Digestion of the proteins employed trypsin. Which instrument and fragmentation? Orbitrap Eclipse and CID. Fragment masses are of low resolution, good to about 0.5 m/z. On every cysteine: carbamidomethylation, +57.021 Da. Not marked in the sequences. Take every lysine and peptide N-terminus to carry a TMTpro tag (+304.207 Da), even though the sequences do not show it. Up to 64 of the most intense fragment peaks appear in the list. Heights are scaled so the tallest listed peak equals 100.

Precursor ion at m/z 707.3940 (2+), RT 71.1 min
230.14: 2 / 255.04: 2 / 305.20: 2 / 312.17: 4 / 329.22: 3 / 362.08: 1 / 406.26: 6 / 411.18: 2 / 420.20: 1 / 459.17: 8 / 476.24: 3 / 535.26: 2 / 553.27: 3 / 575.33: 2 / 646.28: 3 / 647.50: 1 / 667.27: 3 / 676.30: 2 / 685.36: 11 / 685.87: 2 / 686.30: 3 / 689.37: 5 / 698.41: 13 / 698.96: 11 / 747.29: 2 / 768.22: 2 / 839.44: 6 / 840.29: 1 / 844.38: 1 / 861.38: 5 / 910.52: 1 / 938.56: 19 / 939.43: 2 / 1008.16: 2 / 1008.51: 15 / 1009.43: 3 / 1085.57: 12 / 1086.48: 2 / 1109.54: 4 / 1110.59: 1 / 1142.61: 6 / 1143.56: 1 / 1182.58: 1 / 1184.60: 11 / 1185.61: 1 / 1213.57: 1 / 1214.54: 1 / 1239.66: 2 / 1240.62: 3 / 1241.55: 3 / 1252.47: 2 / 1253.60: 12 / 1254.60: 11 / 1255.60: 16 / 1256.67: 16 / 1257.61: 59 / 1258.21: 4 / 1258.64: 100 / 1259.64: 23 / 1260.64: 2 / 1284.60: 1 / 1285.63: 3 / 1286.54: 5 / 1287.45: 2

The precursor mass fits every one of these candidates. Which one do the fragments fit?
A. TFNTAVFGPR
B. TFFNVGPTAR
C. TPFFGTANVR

(A)
Match counts for b and y ions: 16 for A, 5 for B and 4 for C.

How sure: 0.99
Annotated peaks: y2-NH3 (255.04) | y3-NH3 (312.17) | y3 (329.22) | b1 (406.26) | y4-NH3 (459.17) | y4 (476.24) | b2-H2O (535.26) | b2 (553.27) | y6 (646.28) | b3 (667.27) | prec-H2O++ (698.41) | b5 (839.44) | b5 M+1 (840.29) | y8 (861.38) | b6 (938.56) | b6 M+1 (939.43) | y9 (1008.51) | y9 M+1 (1009.43) | b7 (1085.57) | b7 M+1 (1086.48) | b8 (1142.61) | b8 M+1 (1143.56) | b9 (1239.66)